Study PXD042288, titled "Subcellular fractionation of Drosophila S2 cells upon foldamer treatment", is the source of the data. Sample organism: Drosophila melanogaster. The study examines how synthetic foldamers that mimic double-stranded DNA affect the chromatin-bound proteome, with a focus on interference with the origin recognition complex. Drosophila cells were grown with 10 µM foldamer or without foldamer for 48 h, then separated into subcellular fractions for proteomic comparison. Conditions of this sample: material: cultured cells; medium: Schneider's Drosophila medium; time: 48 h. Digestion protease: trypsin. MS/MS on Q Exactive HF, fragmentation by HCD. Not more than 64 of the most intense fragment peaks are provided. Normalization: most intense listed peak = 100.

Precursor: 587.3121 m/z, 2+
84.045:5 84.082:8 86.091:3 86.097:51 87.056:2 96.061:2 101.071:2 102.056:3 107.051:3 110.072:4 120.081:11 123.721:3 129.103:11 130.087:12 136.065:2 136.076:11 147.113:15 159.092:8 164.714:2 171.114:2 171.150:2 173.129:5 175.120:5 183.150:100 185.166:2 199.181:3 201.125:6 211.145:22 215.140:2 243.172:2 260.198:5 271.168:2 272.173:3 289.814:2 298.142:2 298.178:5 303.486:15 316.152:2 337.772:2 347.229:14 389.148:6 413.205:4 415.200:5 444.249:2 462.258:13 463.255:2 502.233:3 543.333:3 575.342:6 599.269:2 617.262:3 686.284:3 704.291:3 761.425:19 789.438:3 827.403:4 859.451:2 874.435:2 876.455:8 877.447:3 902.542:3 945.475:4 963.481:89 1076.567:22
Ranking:
* PISDWLDSLK, probability 0.99
Formula: C54H84N12O17; Matched intensity: 79%; Cleavages seen: 9 of 9; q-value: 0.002; Protein match: Cysteine--tRNA ligase, cytoplasmic (CysRS, Q7KN90); Protein positions: 185-194; Taxon: Drosophila melanogaster; Observed mass: 1172.610 Da; Specificity: one end was not made by the enzyme; Stretches of unproven order: none
Assignments:
- K-NH3 immonium, 84.082
- L/I immonium, 86.097
- y_1-H2O+, 129.103
- y_1-NH3+, 130.087
- y_1+, 147.113
- W immonium, 159.092
- internal IS-CO, 173.129
- a_2+, 183.150
- internal IS, 201.125
- b_2+, 211.145
- y_2-NH3+, 243.172
- y_2+, 260.198
- internal ISD-H2O, 298.142
- b_3+, 298.178
- internal ISD, 316.152
- y_3+, 347.229
- internal SDW, 389.148
- b_4+, 413.205
- internal DWL, 415.200
- y_4-H2O+, 444.249
- y_4+, 462.258
- internal ISDW, 502.233
- y_5+, 575.342
- y_6+, 761.425
- b_7+, 827.403
- y_7+, 876.455
- y_8-H2O+, 945.475
- y_8+, 963.481
- y_9+, 1076.567